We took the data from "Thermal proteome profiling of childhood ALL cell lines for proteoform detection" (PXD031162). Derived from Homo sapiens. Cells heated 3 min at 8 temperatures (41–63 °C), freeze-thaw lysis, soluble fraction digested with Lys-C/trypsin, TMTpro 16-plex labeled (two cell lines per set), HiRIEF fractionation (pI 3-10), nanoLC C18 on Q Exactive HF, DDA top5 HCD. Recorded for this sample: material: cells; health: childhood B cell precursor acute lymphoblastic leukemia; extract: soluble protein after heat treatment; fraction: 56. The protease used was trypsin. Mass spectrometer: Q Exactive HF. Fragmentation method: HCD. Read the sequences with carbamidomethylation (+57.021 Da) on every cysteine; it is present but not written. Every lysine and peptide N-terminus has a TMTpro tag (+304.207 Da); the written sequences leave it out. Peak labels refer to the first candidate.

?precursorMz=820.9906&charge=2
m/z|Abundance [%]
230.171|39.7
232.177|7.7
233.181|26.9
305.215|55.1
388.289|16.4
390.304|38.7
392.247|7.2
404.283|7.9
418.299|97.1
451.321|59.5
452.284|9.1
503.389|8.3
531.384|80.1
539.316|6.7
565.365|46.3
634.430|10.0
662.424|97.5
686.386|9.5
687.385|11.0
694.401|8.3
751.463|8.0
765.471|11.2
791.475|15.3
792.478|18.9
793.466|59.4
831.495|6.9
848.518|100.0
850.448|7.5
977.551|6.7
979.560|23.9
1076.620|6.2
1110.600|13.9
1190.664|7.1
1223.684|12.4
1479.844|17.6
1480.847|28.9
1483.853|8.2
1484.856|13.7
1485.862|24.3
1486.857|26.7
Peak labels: 305.215 [intact tag] | 390.304 [a1] | 418.299 [b1] | 451.321 [y1] | 503.389 [a2] | 531.384 [b2] | 565.365 [y2] | 634.430 [a3] | 662.424 [b3] | 751.463 [y4] | 765.471 [a4] | 793.466 [b4] | 831.495 [y5-NH3] | 848.518 [y5] | 977.551 [b6] | 979.560 [y6] | 1076.620 [b7] | 1110.600 [y7] | 1190.664 [b8] | 1223.684 [y8]
Proposed peptide: LLMMPSVNK
Confidence: confident
Calculated mass: 1639.9651 Da
Share of listed intensity explained: 71%
Source protein: Mastermind-like protein 1 (MAML1, Q92585)
Taxon: Homo sapiens
Measured neutral mass: 1639.967 Da